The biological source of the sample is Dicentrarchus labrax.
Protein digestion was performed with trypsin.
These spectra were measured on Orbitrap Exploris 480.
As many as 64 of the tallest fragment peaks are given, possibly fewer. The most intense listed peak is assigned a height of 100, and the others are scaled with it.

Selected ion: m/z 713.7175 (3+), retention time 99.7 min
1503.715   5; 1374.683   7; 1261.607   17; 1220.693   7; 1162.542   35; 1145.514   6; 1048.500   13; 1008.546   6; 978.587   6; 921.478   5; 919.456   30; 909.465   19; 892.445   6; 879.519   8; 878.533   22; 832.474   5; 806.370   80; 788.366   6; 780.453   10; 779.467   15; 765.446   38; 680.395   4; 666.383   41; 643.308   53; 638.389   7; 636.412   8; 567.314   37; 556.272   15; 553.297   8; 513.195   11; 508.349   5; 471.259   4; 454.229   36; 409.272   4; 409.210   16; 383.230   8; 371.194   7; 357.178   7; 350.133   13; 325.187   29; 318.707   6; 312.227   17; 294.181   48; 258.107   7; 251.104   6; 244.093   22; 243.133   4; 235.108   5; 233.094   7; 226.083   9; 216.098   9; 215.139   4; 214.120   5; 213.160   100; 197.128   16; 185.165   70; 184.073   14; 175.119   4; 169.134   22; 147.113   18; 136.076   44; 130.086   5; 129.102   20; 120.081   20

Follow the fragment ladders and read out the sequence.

The neutral mass is 2138.131 Da for the 3+ precursor at m/z 713.7175.

For the y series, read from the C-terminus and start from water plus a proton (19.018):
y1 147.113: +128.095 = K
y2 294.181: +147.068 = F
y3 409.210: +115.029 = D
y4 556.272: +147.062 = F
y5 643.308: +87.036 = S
y6 806.370: +163.062 = Y
y7 919.456: +113.086 = L/I
y8 1048.500: +129.044 = E
y9 1162.542: +114.042 = N
y10 1261.607: +99.065 = V
y11 1374.683: +113.076 = L/I
y12 1503.715: +129.032 = E
End of the y ladder to MH+: 635.42 = an unassigned stretch

Reading from the N-terminal end, the b series starts at a proton (1.007):
b2 213.160: +212.153 = tentatively L/I + V, order unknown
b3 312.227: +99.067 = V
b5 508.349: +196.122 = tentatively P + V, order unknown
b6 636.412: +128.063 = Q
b7 765.446: +129.034 = E
b8 878.533: +113.087 = L/I
b? 1220.693: +342.160 = an unassigned stretch

Partial sequence: [212.153]V[196.122]QELVNELYSFDFK. Read L as L or I.

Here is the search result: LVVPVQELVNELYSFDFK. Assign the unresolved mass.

LV accounts for the 212.153 gap (calc. 212.152).
PV accounts for the 196.122 gap (calc. 196.121).
Peptide mass: 2138.130 Da (calculated).

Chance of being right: 99%
Peak identities:
imm F 120.081
y1-H2O 129.102
y1-NH3 130.086
imm Y 136.076
y1 147.113
int VP-CO 169.134
a2 185.165
int VP 197.128
b2 213.160
int VN 214.120
int EL-CO 215.139
int NE-CO 216.098
int NE-H2O 226.083
int SF 235.108
int EL 243.133
int NE 244.093
int YS 251.104
int QE 258.107
y2 294.181
b3 312.227
int PVQ 325.187
int SFD 350.133
int VQE 357.178
int QEL 371.194
y3 409.210
int PVQE 454.229
b5 508.349
int YSFD 513.195
y4 556.272
int PVQEL 567.314
b6 636.412
y5 643.308
int PVQELV 666.383
b7 765.446
y6-H2O 788.366
y6 806.370
b8 878.533
y7 919.456
y8 1048.500
y9-NH3 1145.514
y9 1162.542
b11 1220.693
y10 1261.607
y11 1374.683
y12 1503.715